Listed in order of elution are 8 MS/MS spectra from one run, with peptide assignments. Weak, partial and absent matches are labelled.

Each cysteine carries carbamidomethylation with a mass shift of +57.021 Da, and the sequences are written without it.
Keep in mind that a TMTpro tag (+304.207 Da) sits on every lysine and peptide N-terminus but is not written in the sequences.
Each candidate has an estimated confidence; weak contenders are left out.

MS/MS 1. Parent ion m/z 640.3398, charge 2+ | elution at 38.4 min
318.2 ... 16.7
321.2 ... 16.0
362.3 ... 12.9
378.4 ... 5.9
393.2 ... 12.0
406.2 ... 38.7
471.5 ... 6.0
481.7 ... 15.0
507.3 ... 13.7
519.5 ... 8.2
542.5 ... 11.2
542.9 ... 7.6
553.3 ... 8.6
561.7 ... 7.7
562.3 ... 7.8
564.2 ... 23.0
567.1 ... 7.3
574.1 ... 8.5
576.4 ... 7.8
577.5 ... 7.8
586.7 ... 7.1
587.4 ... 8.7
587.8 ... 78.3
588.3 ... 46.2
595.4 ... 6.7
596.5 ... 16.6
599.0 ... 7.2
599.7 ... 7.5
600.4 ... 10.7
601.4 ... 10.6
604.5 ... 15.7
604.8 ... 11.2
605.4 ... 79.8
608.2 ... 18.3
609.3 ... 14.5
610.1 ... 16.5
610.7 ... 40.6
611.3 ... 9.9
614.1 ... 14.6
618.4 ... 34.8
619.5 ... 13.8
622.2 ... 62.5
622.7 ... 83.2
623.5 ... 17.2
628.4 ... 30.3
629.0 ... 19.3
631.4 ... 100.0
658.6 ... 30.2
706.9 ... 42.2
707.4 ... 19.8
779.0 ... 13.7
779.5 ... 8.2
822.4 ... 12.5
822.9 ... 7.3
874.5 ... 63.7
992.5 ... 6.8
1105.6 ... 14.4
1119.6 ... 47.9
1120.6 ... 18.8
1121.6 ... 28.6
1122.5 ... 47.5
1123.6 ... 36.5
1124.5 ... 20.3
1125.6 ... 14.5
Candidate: TPQSCNLR (confidence 65%)
Peak labels:
562.3: y4+
874.5: y7+
406.2: b1+
992.5: b6+
1105.6: b7+
378.4: a1+

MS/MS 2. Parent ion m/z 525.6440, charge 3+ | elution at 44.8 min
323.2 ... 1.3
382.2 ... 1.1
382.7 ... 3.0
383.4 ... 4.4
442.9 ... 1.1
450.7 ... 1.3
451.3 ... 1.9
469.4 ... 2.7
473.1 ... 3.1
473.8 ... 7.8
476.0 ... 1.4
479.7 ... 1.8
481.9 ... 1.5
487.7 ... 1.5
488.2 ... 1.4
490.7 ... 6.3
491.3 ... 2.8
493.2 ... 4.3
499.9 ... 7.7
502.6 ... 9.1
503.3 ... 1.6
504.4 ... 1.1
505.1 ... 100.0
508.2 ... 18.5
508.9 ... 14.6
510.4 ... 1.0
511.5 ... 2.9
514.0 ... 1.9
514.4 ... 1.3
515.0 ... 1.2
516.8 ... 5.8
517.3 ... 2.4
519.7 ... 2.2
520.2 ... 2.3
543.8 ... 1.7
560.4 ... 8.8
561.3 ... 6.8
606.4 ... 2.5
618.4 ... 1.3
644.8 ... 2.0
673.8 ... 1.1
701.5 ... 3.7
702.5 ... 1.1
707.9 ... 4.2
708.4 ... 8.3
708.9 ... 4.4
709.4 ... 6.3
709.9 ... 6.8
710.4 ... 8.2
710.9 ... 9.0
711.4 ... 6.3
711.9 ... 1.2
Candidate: none found

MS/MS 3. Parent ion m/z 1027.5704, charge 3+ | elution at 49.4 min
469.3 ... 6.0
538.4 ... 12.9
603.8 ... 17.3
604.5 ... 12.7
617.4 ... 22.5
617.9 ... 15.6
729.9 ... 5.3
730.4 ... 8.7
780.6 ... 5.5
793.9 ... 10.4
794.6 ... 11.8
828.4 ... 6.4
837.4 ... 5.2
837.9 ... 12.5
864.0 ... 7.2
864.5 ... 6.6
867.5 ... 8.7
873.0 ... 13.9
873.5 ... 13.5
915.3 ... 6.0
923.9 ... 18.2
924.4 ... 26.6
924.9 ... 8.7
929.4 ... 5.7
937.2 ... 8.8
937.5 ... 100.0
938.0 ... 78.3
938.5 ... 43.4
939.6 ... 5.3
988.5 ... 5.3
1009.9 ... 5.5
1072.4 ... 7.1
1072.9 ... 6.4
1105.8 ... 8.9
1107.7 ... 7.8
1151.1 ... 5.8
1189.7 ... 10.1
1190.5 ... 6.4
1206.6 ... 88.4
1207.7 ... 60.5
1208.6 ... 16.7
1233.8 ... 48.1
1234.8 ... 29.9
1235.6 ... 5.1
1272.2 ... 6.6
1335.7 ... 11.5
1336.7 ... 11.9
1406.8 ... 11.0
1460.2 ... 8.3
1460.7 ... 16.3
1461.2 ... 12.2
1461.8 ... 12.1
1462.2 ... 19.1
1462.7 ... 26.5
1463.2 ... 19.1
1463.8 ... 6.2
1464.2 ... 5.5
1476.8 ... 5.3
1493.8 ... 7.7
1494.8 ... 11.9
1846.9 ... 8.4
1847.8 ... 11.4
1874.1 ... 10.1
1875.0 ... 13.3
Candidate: not identified

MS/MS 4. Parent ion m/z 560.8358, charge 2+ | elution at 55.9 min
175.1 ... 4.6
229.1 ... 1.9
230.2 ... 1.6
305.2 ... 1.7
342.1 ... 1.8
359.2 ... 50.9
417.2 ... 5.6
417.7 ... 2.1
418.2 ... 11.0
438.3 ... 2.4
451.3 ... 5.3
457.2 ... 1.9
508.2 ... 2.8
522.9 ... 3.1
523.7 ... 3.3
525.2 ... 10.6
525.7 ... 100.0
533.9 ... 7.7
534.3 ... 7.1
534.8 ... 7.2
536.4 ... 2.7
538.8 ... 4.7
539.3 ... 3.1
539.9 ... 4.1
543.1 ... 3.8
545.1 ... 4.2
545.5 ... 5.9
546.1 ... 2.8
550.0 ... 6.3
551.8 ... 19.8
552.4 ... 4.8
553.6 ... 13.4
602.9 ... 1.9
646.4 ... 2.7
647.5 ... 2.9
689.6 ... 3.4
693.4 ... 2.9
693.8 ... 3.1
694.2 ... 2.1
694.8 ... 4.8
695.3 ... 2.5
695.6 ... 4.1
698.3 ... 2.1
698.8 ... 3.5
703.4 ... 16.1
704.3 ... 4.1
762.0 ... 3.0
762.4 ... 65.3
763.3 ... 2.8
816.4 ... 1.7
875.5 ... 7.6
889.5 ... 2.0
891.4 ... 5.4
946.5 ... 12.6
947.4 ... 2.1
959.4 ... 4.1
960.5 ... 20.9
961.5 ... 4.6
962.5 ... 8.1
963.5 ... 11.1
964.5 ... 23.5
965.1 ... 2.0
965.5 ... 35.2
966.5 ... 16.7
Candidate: LTGADLAR (confidence 80%)
Peak labels:
175.1: y1+
359.2: y3+
703.4: y7+
418.2: b1+
647.5: b4+
762.4: b5+
875.5: b6+
946.5: b7+
229.1: y2-NH3+
457.2: y4-NH3+
551.8: parent-H2O++
704.3: y7+ M+1
763.3: b5+ M+1
947.4: b7+ M+1

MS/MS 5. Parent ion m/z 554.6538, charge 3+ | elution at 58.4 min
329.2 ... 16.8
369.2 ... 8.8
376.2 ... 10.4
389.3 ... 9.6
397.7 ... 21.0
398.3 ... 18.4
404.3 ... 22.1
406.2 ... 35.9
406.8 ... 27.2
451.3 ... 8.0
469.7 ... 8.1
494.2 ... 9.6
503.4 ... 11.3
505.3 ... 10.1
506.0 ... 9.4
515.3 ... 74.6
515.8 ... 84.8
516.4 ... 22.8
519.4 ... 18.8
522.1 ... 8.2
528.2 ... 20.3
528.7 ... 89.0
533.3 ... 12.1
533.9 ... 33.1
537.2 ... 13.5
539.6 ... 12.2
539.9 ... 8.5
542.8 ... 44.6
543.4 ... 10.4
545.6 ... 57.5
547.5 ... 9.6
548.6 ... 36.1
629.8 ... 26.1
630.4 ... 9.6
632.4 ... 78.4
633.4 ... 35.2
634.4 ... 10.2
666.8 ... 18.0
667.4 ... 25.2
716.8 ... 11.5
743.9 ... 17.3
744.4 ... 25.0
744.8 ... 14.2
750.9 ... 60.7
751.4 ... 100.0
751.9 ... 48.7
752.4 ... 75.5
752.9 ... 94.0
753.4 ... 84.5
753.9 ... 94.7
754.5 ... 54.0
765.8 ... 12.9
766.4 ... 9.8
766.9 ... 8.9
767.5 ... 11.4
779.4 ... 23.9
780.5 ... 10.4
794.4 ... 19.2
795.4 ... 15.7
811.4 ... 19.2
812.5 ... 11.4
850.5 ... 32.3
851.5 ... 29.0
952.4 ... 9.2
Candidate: no confident match

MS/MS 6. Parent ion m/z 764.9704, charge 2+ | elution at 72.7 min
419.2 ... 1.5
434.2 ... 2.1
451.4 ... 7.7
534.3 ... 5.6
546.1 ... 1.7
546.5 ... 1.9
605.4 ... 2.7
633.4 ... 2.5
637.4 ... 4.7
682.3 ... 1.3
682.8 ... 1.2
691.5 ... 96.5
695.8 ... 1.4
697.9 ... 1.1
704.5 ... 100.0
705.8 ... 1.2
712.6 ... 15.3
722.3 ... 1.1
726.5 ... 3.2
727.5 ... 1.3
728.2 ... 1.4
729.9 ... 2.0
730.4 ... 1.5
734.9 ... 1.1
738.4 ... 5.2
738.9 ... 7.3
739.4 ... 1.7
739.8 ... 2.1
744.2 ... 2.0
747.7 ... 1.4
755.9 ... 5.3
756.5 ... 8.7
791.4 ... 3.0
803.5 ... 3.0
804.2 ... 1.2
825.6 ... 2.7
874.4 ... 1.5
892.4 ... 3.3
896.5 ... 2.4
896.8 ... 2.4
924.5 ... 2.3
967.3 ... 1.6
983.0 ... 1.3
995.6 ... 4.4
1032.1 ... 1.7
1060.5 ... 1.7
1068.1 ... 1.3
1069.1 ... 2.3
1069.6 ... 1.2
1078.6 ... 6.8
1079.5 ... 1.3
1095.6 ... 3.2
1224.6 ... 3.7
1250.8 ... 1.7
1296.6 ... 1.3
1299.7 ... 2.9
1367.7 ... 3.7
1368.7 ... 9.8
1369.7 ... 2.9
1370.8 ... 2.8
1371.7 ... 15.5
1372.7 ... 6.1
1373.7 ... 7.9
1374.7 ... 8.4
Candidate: unknown

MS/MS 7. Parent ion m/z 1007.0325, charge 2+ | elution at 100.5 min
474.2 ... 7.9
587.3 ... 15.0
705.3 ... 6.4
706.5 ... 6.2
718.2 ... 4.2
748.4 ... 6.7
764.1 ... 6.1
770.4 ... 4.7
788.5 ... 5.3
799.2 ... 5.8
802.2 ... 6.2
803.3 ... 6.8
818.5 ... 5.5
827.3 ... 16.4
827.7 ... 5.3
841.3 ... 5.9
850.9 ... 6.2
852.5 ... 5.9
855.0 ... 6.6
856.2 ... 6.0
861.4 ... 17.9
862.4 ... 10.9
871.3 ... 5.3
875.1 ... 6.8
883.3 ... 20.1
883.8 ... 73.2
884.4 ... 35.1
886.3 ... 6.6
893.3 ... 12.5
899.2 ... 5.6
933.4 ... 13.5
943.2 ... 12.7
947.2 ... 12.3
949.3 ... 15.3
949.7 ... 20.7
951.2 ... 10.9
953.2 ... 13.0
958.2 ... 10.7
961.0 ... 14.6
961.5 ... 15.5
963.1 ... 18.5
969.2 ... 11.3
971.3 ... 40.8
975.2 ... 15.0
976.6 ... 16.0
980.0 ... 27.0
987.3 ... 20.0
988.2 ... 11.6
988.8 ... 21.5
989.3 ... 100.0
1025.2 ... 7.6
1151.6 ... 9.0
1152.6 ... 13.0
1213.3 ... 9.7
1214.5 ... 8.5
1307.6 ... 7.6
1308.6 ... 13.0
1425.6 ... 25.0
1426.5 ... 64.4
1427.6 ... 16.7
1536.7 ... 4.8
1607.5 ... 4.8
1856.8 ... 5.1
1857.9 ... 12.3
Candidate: TDLFDEATVRSIGER (confidence 30%)
Peak labels:
474.2: y4+
988.8: y9+
770.4: b11++

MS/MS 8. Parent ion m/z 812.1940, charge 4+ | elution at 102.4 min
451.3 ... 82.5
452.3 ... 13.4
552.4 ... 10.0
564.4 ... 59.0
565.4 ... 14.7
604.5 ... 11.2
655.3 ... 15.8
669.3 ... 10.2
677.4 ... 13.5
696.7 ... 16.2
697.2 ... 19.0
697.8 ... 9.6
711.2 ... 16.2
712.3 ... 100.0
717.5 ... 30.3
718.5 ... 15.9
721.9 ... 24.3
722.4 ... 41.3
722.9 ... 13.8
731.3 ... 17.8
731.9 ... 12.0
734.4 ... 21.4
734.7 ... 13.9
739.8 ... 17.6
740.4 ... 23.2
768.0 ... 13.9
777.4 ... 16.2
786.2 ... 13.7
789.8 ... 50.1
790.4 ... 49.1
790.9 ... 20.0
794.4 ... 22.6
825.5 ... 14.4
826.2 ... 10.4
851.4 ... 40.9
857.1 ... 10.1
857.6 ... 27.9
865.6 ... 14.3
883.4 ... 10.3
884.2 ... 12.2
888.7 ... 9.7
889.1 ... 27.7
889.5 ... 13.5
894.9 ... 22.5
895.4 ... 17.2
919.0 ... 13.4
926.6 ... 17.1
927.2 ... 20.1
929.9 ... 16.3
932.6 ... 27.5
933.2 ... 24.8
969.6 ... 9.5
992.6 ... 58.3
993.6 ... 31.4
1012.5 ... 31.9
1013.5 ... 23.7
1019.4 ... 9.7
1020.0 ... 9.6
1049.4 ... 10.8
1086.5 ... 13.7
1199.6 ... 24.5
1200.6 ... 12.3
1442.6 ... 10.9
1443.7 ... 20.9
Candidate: not identified

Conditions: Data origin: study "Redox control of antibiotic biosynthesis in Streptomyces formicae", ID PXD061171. Sample species: Streptomyces formicae. Conditions of this sample: material: whole-cell biomass; medium: SFM agar; time: 5 days growth. Digested with trypsin. Instrument and fragmentation method: Orbitrap Eclipse, CID. The fragment scans are low resolution (about ±0.5 m/z).